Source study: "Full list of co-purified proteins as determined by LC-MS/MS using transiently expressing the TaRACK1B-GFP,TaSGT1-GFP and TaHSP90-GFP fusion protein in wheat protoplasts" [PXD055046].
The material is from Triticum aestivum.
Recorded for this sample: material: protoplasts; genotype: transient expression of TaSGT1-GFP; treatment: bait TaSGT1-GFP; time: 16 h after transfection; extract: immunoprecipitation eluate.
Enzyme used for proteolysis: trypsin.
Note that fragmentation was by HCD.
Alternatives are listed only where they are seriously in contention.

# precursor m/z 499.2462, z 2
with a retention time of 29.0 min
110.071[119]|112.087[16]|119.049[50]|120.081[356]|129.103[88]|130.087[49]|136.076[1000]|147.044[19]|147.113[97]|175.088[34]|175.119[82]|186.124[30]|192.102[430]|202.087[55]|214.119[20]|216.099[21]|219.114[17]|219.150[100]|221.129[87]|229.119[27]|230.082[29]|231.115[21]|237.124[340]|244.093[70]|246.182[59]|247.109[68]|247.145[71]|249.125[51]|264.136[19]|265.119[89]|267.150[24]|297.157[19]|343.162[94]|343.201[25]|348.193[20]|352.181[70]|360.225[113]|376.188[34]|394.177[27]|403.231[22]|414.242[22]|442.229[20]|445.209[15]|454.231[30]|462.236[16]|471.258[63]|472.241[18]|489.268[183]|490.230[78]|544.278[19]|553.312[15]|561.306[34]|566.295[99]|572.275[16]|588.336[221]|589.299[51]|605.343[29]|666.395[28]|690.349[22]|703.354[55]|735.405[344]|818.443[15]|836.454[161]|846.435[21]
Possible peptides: {"FFHYLDR": "high"}
Modifications: none
Calculated monoisotopic mass: 996.4818 Da
Neutral mass: 996.478 Da
Assigned peaks:
y1	175.119
y3	403.231
y4	566.295
y5	703.354
y5 2+	352.181
b5-H2O	690.349
a2	267.150
Imm-H	110.071
Imm-R-NH3	112.087
Imm-F	120.081
Imm-Y	136.076